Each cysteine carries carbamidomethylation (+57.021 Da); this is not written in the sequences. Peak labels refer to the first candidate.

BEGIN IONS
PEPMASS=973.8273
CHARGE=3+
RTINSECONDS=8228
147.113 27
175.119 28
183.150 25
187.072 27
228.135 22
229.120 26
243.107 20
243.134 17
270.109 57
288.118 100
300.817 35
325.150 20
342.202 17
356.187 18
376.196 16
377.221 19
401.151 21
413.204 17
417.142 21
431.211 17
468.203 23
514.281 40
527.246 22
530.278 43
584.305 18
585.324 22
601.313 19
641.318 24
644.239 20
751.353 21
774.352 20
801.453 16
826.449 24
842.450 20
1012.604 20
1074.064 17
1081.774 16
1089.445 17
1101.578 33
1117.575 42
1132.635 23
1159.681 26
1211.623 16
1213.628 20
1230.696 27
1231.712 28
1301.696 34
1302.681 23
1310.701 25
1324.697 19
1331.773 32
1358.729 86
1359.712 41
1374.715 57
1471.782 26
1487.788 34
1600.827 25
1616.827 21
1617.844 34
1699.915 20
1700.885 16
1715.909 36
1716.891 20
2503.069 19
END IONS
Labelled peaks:
147.113,y1
530.278,y4
601.313,y5
842.450,y7
1117.575,y9
1374.715,y12
1487.788,y13
1616.827,y14
1715.909,y15
187.072,b2
288.118,b3
774.352,b7
376.196,y3-17
1213.628,y10-17
270.109,b3-18
401.151,b4-18
644.239,b6-17
342.202,int. IVE
431.211,int. IEST
1617.844,y14 isotope
What it could be:
#1 ADTMQNIESTIVELGSIFQQLAHM(ox)VK | more likely than not
#2 ADTM(ox)QNIESTIVELGSIFQQLAHMVK | less likely
Too few site-determining ions to place the modification firmly.
Protein match: Syntaxin-5 (Stx5, Q08851) | Protein's organism: Rattus norvegicus | Measured neutral mass: 2918.460 Da

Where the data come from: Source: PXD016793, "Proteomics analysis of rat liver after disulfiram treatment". The sample derives from Rattus norvegicus. Recorded for this sample: strain: Sprague-Dawley; material: liver; treatment: disulfiram; dose: 100 mg/kg body weight; medium: standard diet; time: 12 weeks. Proteins were subjected to digestion with trypsin. Instrument used: Q Exactive. Fragmentation used: HCD.